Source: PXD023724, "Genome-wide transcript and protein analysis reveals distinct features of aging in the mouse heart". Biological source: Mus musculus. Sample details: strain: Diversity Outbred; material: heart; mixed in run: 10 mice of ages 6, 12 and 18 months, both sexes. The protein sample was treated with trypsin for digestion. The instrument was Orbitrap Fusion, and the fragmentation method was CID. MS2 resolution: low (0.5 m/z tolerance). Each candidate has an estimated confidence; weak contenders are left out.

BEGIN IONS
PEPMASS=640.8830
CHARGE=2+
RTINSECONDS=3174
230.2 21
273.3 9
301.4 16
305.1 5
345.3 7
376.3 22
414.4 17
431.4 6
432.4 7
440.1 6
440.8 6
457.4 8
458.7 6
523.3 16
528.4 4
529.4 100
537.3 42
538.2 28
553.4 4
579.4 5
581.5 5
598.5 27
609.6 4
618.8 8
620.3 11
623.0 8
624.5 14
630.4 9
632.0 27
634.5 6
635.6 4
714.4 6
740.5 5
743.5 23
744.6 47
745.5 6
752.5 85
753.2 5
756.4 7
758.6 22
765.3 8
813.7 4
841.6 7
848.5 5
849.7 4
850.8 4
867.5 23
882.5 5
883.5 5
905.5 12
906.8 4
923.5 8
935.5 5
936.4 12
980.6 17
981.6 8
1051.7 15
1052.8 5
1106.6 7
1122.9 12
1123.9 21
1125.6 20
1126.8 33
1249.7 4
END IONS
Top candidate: [TMT6plex]-ALDTQFK[TMT6plex]
Certainty: 99%
Not ruled out: none found
Precursor mass error: -2.1 ppm | Share of listed intensity explained: 43% | Backbone bonds with an ion: 6 of 6 | Taxon: Mus musculus | Measured neutral mass: 1279.751 Da
What each peak is: 529.4 b3+; 752.5 y4+; 632.0 p-H2O++; 867.5 y5+; 376.3 y1+; 758.6 b5+; 414.4 b2+; 980.6 y6+; 301.4 b1+; 523.3 y2+; 905.5 b6+; 630.4 b4+; 273.3 a1+; 981.6 y6+ 13C; 634.5 y3-NH3+; 740.5 b5-H2O+